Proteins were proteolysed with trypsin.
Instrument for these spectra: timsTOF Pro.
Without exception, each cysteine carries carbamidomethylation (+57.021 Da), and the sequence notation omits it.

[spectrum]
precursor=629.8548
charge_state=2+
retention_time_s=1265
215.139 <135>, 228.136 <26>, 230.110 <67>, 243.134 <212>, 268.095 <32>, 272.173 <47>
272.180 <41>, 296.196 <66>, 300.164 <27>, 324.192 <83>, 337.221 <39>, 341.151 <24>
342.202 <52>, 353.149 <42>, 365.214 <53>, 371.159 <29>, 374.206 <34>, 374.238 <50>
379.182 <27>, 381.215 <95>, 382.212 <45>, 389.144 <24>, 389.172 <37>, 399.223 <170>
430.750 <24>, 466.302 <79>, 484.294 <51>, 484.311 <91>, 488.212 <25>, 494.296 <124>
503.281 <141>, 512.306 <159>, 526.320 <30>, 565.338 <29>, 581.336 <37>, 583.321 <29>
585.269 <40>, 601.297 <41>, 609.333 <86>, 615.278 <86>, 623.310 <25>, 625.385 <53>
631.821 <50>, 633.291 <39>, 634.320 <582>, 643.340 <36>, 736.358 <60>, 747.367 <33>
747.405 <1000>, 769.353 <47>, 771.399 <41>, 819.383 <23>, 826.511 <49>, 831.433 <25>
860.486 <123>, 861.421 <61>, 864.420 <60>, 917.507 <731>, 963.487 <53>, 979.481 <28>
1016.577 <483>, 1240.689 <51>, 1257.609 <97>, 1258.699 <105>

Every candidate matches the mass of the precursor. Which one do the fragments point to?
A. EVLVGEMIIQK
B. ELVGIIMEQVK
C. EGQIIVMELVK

It's B: ELVGIIMEQVK. Matched b and y ion counts: 4 for A, 15 for B and 2 for C.

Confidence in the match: 0.99
Peak identities: 215.139 = a2, 243.134 = b2, 324.192 = b3-H2O, 342.202 = b3, 374.206 = y6 2+, 374.238 = y3, 381.215 = b4-H2O, 399.223 = b4, 430.750 = y7 2+, 484.311 = a5, 488.212 = int. MEQV, 494.296 = b5-H2O, 503.281 = y4, 512.306 = b5, 565.338 = y10 2+, 625.385 = b6, 634.320 = y5, 747.405 = y6, 860.486 = y7, 917.507 = y8, 1016.577 = y9, 1258.699 = prec